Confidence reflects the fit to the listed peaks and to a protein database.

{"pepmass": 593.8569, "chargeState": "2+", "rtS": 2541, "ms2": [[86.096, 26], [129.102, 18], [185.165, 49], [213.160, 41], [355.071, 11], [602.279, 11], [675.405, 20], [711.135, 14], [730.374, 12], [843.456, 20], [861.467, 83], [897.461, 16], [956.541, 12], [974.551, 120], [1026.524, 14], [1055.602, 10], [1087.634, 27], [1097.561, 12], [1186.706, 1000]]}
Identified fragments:
675.41,y6
861.47,y8 +GE
974.55,y9 +L
1087.63,y10 +L
213.16,b2 +VL
1055.60,b10
843.46,y8-H2O
956.54,y9-H2O
185.17,a2
1186.71,precursor
86.10,imm(L/I)
Candidates, best first:
#1 VLLGETGKEKL: 99%
Mods: none | Calculated monoisotopic mass: 1185.6969 Da | Precursor error: +2.0 ppm | Share of listed intensity explained: 93% | Stretches of unproven order: G4-E5, T6-K10

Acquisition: The sample analysed here came from Homo sapiens. Experimental condition: run type: fraction series; strain: SK-N-MC expressing HLA-A*02:01; material: cells; health: Ewing sarcoma; treatment: untreated; extract: HLA class I peptides (bb7.2 immunoprecipitation); fraction: 8. No enzymatic digestion preceded the measurement of these peptides. The spectra were recorded on Orbitrap Fusion.